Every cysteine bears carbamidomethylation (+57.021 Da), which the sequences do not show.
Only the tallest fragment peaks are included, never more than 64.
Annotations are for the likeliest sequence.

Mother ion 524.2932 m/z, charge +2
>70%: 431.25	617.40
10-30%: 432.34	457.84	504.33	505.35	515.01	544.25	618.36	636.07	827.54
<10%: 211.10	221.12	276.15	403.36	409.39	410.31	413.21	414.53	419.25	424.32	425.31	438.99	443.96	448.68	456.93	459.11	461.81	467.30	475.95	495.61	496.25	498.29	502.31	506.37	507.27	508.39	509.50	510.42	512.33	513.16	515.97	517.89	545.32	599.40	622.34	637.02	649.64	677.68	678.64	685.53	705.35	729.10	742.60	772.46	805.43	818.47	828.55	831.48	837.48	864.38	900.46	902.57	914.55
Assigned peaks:
221.12,y2
431.25,y4
544.25,y5
772.46,y7
276.15,b2
504.33,b4
617.40,b5
827.54,b7
914.55,b8
457.84,b8²⁺
432.34,y4 isotope
545.32,y5 isotope
618.36,b5 isotope
828.55,b7 isotope
Ranking:
- FKEVIPISD (very strong)
PTMs: none | Elemental formula: C49H78N10O15 | Mass error: +6.7 ppm | Intensity explained: 64% | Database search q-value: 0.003 | Cleavage: one end was not made by the enzyme

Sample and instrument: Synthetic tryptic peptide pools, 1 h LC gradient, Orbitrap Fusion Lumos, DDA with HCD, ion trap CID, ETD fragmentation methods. Conditions of this sample: run type: standard; material: synthetic tryptic peptide pool. Fragmentation = CID. Fragment m/z values are accurate only to about 0.5. Sample: chemically synthesised peptides.